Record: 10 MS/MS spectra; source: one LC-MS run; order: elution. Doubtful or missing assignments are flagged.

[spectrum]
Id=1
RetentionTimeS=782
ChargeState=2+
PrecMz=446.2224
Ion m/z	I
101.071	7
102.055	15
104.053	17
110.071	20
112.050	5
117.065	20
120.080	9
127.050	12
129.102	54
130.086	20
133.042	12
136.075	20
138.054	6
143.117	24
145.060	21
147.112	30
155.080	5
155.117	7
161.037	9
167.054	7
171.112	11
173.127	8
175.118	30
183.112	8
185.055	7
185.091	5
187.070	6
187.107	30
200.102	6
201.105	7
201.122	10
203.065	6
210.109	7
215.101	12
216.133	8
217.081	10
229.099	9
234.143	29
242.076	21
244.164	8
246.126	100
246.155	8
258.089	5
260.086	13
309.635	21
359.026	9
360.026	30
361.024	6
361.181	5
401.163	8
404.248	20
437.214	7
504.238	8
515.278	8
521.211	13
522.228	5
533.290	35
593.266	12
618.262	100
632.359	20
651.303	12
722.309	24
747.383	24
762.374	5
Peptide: GSDVEGISK (0.99)
Modified residues: none; Mass error: -4.8 ppm
Fragment assignments:
m/z 129.102: y1-18
m/z 533.290: y5
m/z 147.112: y1
m/z 234.143: y2
m/z 747.383: y7
m/z 242.076: b3-18
m/z 145.060: b2
m/z 130.086: y1-17
m/z 117.065: a2
m/z 632.359: y6
m/z 404.248: y4
m/z 102.055: immonium E
m/z 260.086: b3
m/z 127.050: b2-18
m/z 515.278: y5-18
m/z 401.163: internal-DVEG
m/z 216.133: y2-18
m/z 437.214: prec-18(2+)

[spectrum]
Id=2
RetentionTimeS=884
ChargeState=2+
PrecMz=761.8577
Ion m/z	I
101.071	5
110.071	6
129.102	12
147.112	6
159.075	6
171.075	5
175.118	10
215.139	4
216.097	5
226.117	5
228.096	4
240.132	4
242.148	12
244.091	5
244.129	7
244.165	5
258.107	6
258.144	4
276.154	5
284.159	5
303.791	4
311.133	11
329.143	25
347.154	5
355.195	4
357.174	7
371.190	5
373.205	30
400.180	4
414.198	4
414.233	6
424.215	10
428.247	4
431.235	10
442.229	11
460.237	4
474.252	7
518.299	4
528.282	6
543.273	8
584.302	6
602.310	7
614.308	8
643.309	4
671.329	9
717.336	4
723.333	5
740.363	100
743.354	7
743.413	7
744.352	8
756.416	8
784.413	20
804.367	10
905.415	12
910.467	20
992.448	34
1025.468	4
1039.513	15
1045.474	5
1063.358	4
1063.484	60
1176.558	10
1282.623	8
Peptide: ASSTIASTSN[Deamidated]QTPEK (0.90)
Modified residues: deamidation on N10; Mass error: -9.8 ppm
Fragment assignments:
m/z 1063.484: y10
m/z 992.448: y9
m/z 373.205: y3
m/z 329.143: b4-18
m/z 905.415: y8
m/z 129.102: y1-18
m/z 442.229: b5-18
m/z 1176.558: y11
m/z 804.367: y7
m/z 602.310: y5
m/z 474.252: y4
m/z 159.075: b2
m/z 584.302: y5-18
m/z 147.112: y1
m/z 276.154: y2
m/z 1045.474: y10-18
m/z 347.154: b4
m/z 101.071: immonium Q
m/z 717.336: y6
m/z 258.144: y2-18
m/z 460.237: b5
m/z 228.096: b3-18
m/z 355.195: y3-18

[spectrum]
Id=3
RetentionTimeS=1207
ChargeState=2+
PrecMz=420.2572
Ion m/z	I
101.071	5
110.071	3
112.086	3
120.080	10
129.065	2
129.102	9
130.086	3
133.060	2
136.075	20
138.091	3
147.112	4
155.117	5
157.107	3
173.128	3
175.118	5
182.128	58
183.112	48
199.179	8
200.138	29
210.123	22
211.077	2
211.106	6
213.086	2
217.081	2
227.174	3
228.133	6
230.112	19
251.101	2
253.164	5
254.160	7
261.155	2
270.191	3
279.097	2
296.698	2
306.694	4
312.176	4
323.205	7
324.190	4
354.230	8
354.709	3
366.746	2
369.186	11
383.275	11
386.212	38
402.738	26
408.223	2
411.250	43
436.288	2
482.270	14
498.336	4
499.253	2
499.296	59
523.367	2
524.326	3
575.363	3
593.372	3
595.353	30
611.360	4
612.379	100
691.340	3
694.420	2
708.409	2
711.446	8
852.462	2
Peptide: QVLIRPN (0.99)
Modified residues: none; Mass error: -3.1 ppm
Fragment assignments:
m/z 612.379: y5
m/z 499.296: y4
m/z 411.250: prec-18(2+)
m/z 386.212: y3
m/z 595.353: y5-17
m/z 200.138: a2
m/z 210.123: b2-18
m/z 230.112: y2
m/z 482.270: y4-17
m/z 383.275: internal-LIR
m/z 369.186: y3-17
m/z 199.179: internal-LI-28
m/z 711.446: y6
m/z 354.230: b6(2+)
m/z 254.160: internal-RP
m/z 323.205: b3-18
m/z 228.133: b2
m/z 211.106: b2-17
m/z 101.071: a1
m/z 306.694: y5(2+)
m/z 324.190: b3-17
m/z 593.372: b5-17
m/z 227.174: internal-LI
m/z 270.191: internal-IR
m/z 112.086: immonium R-17
m/z 213.086: y2-17
m/z 133.060: y1
m/z 296.698: b5-18(2+)
m/z 694.420: y6-17
m/z 436.288: b4-18

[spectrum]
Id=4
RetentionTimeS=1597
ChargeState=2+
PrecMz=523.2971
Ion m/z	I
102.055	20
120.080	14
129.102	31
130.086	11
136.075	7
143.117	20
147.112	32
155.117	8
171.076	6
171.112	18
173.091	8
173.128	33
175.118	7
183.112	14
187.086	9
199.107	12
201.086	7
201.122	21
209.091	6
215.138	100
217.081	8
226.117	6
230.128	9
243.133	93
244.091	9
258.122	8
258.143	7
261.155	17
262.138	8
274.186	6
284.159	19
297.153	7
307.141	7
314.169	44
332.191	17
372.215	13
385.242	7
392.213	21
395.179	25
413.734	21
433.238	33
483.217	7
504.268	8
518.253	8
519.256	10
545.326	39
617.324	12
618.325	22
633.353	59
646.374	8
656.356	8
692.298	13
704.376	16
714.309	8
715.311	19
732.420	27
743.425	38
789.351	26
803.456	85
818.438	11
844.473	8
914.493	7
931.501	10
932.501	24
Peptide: LEAVSITANK (0.99)
Modified residues: none; Mass error: -1.8 ppm
Fragment assignments:
m/z 215.138: a2
m/z 243.133: b2
m/z 803.456: y8
m/z 633.353: y6
m/z 314.169: b3
m/z 433.238: y4
m/z 173.128: internal-SI-28
m/z 147.112: y1
m/z 129.102: y1-18
m/z 732.420: y7
m/z 932.501: y9
m/z 201.122: internal-SI
m/z 102.055: immonium E
m/z 143.117: internal-AV-28
m/z 171.112: internal-AV
m/z 261.155: y2
m/z 332.191: y3
m/z 183.112: internal-SI-18
m/z 130.086: y1-17
m/z 173.091: internal-TA
m/z 914.493: y9-18
m/z 258.143: internal-AVS
m/z 201.086: internal-EA

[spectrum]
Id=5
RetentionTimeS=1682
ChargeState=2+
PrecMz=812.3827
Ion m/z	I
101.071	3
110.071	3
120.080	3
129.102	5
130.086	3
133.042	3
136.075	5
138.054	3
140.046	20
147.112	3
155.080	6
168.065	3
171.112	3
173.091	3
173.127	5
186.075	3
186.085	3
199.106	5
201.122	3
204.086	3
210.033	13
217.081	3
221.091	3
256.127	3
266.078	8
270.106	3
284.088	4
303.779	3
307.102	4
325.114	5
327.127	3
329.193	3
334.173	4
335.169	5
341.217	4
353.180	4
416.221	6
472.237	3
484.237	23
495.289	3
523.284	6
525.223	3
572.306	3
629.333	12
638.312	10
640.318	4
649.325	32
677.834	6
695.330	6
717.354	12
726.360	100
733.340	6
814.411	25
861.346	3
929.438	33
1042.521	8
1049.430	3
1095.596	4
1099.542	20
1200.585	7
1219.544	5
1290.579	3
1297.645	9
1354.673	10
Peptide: GDPGPTGIDGQGGVAGP[Oxidation]R (0.60)
Fragment assignments:
m/z 726.360: y16(2+)
m/z 929.438: y10
m/z 649.325: y14(2+)
m/z 814.411: y9
m/z 484.237: internal-PTGID
m/z 1099.542: y12
m/z 717.354: y16-18(2+)
m/z 629.333: y7
m/z 1354.673: y15
m/z 1297.645: y14
m/z 1042.521: y11
m/z 1200.585: y13
m/z 677.834: y15(2+)
m/z 155.080: internal-PG
m/z 695.330: b8
m/z 416.221: y4
m/z 523.284: internal-PGPTGI
m/z 199.106: internal-PT
m/z 353.180: internal-PGPT
m/z 640.318: y14-18(2+)
m/z 171.112: internal-GI
m/z 256.127: internal-GPT
m/z 572.306: y6
m/z 101.071: immonium Q
m/z 327.127: b4
m/z 186.085: internal-GQ
m/z 525.223: b6
m/z 270.106: b3

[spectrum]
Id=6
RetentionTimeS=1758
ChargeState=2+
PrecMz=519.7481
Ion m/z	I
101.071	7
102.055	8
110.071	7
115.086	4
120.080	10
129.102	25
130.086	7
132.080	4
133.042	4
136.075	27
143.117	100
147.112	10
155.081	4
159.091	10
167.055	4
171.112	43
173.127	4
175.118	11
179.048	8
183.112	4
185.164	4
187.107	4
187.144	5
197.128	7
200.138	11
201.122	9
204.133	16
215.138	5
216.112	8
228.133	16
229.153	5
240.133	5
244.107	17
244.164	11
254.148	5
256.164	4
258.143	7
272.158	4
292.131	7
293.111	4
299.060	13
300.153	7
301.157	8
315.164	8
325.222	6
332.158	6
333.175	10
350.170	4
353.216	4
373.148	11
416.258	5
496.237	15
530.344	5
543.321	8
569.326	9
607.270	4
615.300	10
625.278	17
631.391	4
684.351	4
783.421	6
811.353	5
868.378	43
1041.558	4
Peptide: AVGWEYEGK (0.99)
Modified residues: none; Mass error: -0.2 ppm
Fragment assignments:
m/z 143.117: a2
m/z 868.378: y7
m/z 171.112: b2
m/z 136.075: immonium Y
m/z 129.102: y1-18
m/z 244.107: internal-GW
m/z 625.278: y5
m/z 228.133: b3
m/z 204.133: y2
m/z 496.237: y4
m/z 373.148: internal-GWE
m/z 200.138: a3
m/z 333.175: y3
m/z 147.112: y1
m/z 159.091: immonium W
m/z 102.055: immonium E
m/z 216.112: internal-GW-28
m/z 315.164: y3-18
m/z 130.086: y1-17
m/z 811.353: y6
m/z 607.270: y5-18
m/z 293.111: internal-EY
m/z 187.107: y2-17

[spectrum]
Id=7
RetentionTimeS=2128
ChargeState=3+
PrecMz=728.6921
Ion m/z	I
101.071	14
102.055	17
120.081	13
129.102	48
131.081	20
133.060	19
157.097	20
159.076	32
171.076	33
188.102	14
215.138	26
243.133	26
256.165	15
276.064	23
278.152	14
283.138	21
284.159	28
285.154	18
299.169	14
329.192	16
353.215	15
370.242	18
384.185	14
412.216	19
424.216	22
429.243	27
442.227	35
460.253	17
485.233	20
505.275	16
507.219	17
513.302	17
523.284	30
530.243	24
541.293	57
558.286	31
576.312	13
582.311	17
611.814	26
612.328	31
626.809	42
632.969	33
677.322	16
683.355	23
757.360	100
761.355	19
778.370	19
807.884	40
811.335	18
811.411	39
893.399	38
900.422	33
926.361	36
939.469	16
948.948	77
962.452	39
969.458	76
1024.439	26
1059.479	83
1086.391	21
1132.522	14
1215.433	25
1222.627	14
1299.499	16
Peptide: not identified

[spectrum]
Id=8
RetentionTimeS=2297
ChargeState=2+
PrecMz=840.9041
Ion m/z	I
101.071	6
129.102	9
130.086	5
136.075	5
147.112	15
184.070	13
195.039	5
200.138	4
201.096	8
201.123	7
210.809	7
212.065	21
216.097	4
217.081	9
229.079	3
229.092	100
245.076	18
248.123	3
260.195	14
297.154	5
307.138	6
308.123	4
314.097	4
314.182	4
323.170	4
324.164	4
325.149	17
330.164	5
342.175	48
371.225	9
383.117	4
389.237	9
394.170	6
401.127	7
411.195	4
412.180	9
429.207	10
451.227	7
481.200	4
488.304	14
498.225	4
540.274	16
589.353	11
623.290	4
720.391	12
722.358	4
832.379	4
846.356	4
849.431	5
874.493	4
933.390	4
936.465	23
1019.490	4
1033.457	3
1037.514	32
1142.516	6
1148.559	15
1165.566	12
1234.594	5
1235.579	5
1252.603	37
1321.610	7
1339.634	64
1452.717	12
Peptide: DESSINC[Carbamidomethyl]ANLNTTIK as its M+1 isotope (0.75)
Fragment assignments:
m/z 245.076: b2
m/z 1148.559: y10
m/z 147.112: y1
m/z 260.195: y2
m/z 217.081: a2
m/z 129.102: y1-18
m/z 401.127: b4-18
m/z 130.086: y1-17
m/z 314.097: b3-18
m/z 874.493: y8

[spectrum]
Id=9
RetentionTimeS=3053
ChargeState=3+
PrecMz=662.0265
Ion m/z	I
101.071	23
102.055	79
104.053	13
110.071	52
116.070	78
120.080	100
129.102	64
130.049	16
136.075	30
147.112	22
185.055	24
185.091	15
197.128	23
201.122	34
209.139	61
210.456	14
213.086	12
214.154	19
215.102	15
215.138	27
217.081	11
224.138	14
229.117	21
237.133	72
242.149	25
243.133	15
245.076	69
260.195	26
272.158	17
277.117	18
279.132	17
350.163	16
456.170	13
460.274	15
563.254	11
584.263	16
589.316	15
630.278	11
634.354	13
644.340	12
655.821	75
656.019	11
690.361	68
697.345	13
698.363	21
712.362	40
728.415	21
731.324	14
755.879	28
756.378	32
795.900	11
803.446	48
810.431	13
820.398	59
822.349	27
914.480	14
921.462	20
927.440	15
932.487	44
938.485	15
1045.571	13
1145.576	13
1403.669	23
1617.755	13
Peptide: QLIKPDDQLELTEAELK as its M+1 isotope (0.99)
Modified residues: none
Fragment assignments:
m/z 102.055: immonium E
m/z 690.361: y6
m/z 129.102: y1-18
m/z 803.446: y7
m/z 932.487: y8
m/z 260.195: y2
m/z 242.149: b2
m/z 1403.669: y12
m/z 101.071: a1
m/z 147.112: y1
m/z 921.462: b8-17
m/z 214.154: a2
m/z 460.274: y4
m/z 589.316: y5
m/z 938.485: b8
m/z 224.138: b2-18
m/z 914.480: y8-18
m/z 1045.571: y9
m/z 456.170: internal-PDDQ
m/z 810.431: b7
m/z 656.019: prec-17(3+)

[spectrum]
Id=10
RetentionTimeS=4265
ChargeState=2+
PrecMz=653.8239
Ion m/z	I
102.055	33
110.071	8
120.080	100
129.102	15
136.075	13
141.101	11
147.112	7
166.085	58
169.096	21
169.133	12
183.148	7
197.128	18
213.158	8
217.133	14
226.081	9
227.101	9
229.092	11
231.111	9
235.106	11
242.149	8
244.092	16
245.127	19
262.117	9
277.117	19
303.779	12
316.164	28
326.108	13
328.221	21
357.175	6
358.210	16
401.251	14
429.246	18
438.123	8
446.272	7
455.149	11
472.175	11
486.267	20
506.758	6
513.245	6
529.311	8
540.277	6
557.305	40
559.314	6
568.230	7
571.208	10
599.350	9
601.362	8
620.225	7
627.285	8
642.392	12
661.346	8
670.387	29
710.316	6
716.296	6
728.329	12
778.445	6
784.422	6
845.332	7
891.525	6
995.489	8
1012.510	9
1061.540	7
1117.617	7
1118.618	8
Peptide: APFLQIGGNNEF (0.99)
Modified residues: none; Mass error: -1.6 ppm
Fragment assignments:
m/z 120.080: immonium F
m/z 166.085: y1
m/z 557.305: b5
m/z 102.055: immonium E
m/z 670.387: b6
m/z 316.164: b3
m/z 169.096: b2
m/z 486.267: internal-PFLQ
m/z 245.127: internal-PF
m/z 277.117: y2-18
m/z 429.246: b4
m/z 244.092: internal-NE
m/z 358.210: internal-PFL
m/z 401.251: a4
m/z 217.133: internal-PF-28
m/z 642.392: a6
m/z 229.092: internal-NN
m/z 141.101: a2
m/z 226.081: internal-NE-18
m/z 599.350: internal-PFLQI
m/z 1012.510: b10
m/z 242.149: internal-LQ
m/z 995.489: b10-17
m/z 529.311: a5
m/z 620.225: y6-17
m/z 540.277: b5-17
m/z 784.422: b8

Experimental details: The sample was obtained from Actinia fragacea. The sample: extract: SDT buffer protein extract, trypsin digest. Enzymatic digestion was performed using trypsin. Mass spectrometer: Q Exactive HF. Fragmentation method: HCD.